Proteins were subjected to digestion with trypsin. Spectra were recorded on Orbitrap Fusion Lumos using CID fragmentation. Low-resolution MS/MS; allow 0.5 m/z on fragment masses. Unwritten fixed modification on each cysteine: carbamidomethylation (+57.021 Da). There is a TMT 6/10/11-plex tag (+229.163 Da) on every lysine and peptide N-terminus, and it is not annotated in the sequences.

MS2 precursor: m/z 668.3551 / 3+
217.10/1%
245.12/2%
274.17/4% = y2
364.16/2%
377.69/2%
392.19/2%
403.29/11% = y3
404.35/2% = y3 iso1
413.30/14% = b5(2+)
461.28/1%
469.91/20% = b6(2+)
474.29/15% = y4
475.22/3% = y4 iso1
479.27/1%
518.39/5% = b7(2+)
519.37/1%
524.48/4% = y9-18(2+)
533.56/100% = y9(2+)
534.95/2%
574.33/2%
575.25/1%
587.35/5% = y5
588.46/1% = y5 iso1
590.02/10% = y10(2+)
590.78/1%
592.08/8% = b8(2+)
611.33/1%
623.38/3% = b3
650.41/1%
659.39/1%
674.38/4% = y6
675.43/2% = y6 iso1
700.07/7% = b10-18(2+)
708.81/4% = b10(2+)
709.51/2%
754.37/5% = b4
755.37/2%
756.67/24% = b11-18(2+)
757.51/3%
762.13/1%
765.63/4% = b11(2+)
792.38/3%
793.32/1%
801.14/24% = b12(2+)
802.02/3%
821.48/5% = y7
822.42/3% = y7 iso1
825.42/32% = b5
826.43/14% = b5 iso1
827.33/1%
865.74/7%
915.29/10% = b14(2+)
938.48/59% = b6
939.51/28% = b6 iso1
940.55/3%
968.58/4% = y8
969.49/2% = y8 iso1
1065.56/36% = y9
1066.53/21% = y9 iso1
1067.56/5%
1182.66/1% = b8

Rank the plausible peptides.
YTEMALPFFSLAEVR
Reliability: confident, 99%
Also possible: nothing close

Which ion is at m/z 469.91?
At m/z 469.91: b6(2+), corresponding to the first 6 residues (YTEMAL), charge 2+.